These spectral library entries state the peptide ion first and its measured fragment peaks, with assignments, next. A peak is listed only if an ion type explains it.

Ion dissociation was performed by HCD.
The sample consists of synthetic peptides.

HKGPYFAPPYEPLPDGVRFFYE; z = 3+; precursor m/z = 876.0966
110.07	2	immonium H
120.08	1	immonium F
136.08	2	immonium Y
148.06	3	y1
183.15	11	int(PL-CO)
211.14	11	int(PL)
266.16	5	b2
311.12	8	y2
358.17	2	int(PPY)
390.17	2	int(PYE)
401.21	3	b7++
449.73	14	b8++
487.22	13	int(PPYE)
498.26	6	b9++
556.26	2	y9-H2O++
565.27	68	y9++
579.79	14	b10++
583.30	2	b5
584.27	4	int(PPYEP)
621.81	2	y10++
635.31	2	b11-H2O++
644.31	78	b11++
670.34	43	y11++
692.84	29	b12++
697.35	4	int(PPYEPL)
730.37	6	b6
734.86	3	y12++
740.37	3	b13-H2O++
749.38	82	b13++
761.36	3	y5
783.39	2	b7-H2O
797.91	2	b14++
801.40	45	b7
855.42	2	b15++
855.92	3	b15++ M+1
860.43	2	y6
864.92	2	y14++
865.42	2	y14++ M+1
870.10	3	prec-H2O+++
870.43	6	prec-NH3+++
898.45	4	b8
904.44	3	y15-H2O++
913.44	54	y15++
917.45	10	y7
948.96	2	y16++
1032.47	5	y8
1111.53	1	y9-H2O
1129.53	100	y9
1158.58	12	b10
1181.06	1	y20++
1181.56	2	y20++ M+1
1240.11	2	b21++
1242.61	5	y10
1269.60	1	b11-H2O
1287.62	36	b11
1339.67	37	y11
1468.71	3	y12
1497.75	14	b13
1631.77	2	y13
1728.84	3	y14
1825.88	1	y15
Chance of being right: 99%

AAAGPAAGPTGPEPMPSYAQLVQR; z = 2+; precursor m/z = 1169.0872
115.09	10	a2
127.09	9	int(GP-CO)
141.10	7	int(PA-CO)
143.08	5	b2
155.08	16	int(GP)
169.10	20	int(PA)
172.11	6	int(AQ-CO)
175.12	18	y1
181.10	6	int(PT-H2O)
186.12	11	a3
199.11	6	int(PT)
200.10	6	int(AQ)
214.12	5	b3
226.12	32	int(AGP)
227.10	11	int(PE)
229.10	5	int(PM)
238.12	10	int(GPT-H2O)
240.13	18	int(PAA)
243.15	13	a4
256.13	9	int(GPT)
271.14	14	b4
284.12	9	int(GPE)
286.15	4	y2-NH3
297.16	46	int(AAGP)
303.18	18	y2
340.20	13	a5
350.18	4	b5-H2O
368.19	30	b5
394.21	29	int(PAAGP)
402.25	14	y3
411.24	15	a6
419.19	5	int(PSYA)
421.22	7	b6-H2O
439.23	29	b6
492.25	8	b7-H2O
510.27	11	b7
515.33	11	y4
547.25	6	int(PSYAQ)
549.27	6	b8-H2O
567.28	7	b8
643.39	9	y5
660.33	6	int(PSYAQL)
714.43	15	y6
877.49	9	y7
885.95	5	y16++
964.53	9	y8
1044.55	5	y9-NH3
1061.57	87	y9
1192.61	5	y10
1272.65	5	y11-NH3
1289.67	100	y11
1418.72	5	y12
1515.76	35	y13
1572.78	26	y14
1673.83	8	y15
1770.90	21	y16
1810.90	5	y17-NH3
1827.92	26	y17
1898.93	7	y18
Chance of being right: 99%

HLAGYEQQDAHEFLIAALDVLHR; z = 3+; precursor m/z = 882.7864
110.07	54	immonium H
120.08	3	immonium F
136.08	4	immonium Y
175.12	17	y1
209.10	2	int(AH)
223.16	62	a2
251.15	100	b2
267.11	3	int(HE)
304.18	17	b3-H2O
312.18	6	y2
322.19	10	b3
338.15	4	int(AHE)
379.21	3	b4
425.26	7	y3
524.33	28	y4
542.27	6	b5
625.78	18	b11++
639.36	15	y5
671.31	3	b6
681.30	6	b12-H2O++
690.30	57	b12++
752.45	17	y6
754.83	4	b13-H2O++
763.84	50	b13++
767.43	4	y13++
799.38	5	b7
802.95	6	y14++
811.38	3	b14-H2O++
811.88	3	b14-NH3++
820.38	35	b14++
823.48	34	y7
876.92	12	b15++
877.12	7	prec-NH3+++
877.42	17	b15++ M+1
894.52	59	y8
912.44	9	b16++
927.44	3	b8
947.96	4	b17++
980.01	3	y17-NH3++
980.51	4	y17-NH3++ M+1
1007.60	45	y9
1042.46	13	b9
1044.52	3	y18-NH3++
1053.04	4	y18++
1062.01	4	b19++
1113.49	18	b10
1120.68	24	y10
1134.59	3	y19++
1154.57	3	y20-NH3++
1163.09	12	y20++
1189.60	4	y21-H2O++
1190.10	9	y21-NH3++
1198.61	45	y21++
1246.64	2	y22-NH3++
1255.15	11	y22++
1267.75	30	y11
1396.80	16	y12
1533.87	6	y13
1604.90	5	y14
Chance of being right: 99%